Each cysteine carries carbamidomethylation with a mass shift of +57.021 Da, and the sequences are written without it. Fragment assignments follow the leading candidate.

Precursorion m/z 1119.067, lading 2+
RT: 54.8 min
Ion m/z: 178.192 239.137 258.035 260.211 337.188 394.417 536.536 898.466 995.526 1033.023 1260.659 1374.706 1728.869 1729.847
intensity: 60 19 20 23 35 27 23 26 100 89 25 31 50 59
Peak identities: y8 = 898.466; y9 +P = 995.526; y12 +PPA = 1260.659; y14 +GG = 1374.706; y18 = 1728.869; y22++ = 1033.023; APPA internal = 337.188
Possible sequences: {"TAPPAAPAGEGGPPAPPPNLTSNR": "strong, 90%"}
Molecular formula: C97H153N29O32; Share of listed intensity explained: 61%; Bonds covered: 6 of 23; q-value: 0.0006; Protein: Vesicle-associated membrane protein 2 (VAMP2, P63027); Observed mass: 2236.119 Da; Termini: one end was not made by the enzyme; Residues whose order the peaks leave open: T1-A2, P3-A6, P7-E10, P13-A15, P17-R24

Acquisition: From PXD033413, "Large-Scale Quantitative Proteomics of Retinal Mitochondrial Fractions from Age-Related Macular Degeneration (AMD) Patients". Species: Homo sapiens. Experimental condition: material: retinal pigment epithelium, organelle-enriched fraction; clinical group: early AMD (Minnesota Grading System stage 2). The protein sample was treated with trypsin for digestion. MS used: Orbitrap Fusion Lumos.